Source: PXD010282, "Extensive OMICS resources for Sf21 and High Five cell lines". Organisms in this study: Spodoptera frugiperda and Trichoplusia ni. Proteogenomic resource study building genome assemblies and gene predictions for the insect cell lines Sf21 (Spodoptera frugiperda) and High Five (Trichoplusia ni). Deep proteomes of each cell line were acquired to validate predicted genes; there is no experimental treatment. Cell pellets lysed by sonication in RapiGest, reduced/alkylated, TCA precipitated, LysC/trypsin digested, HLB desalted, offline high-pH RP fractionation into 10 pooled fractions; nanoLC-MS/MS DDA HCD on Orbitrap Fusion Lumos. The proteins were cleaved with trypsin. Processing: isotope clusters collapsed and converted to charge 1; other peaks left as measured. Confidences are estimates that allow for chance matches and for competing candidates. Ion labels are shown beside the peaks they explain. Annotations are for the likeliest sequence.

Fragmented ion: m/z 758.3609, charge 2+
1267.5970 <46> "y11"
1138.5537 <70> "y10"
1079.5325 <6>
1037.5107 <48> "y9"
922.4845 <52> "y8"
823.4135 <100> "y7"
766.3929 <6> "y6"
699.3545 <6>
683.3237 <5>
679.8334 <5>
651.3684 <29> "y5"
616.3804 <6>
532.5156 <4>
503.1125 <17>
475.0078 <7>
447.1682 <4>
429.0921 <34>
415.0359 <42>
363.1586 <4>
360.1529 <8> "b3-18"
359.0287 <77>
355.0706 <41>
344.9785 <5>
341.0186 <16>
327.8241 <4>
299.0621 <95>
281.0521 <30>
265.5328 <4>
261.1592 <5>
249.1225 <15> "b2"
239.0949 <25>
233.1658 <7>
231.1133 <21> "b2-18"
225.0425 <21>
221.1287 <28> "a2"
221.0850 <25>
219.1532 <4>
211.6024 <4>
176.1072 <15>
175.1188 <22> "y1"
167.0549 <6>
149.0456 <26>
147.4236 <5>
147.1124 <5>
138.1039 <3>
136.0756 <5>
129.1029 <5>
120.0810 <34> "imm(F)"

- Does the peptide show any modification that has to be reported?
  No modifications to list.

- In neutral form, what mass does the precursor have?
  That works out to 1514.707 Da: (m/z − 1.00728) × 2.

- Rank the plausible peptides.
  FTETDVGDMFVVR - 0.99

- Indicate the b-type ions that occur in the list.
  b2.

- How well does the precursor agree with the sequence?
  Error -0.2 ppm vs. calculated m/z 758.3610.

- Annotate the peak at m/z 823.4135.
  For m/z 823.4135, the assignment is y7: the last 7 residues (GDMFVVR), charge 1+.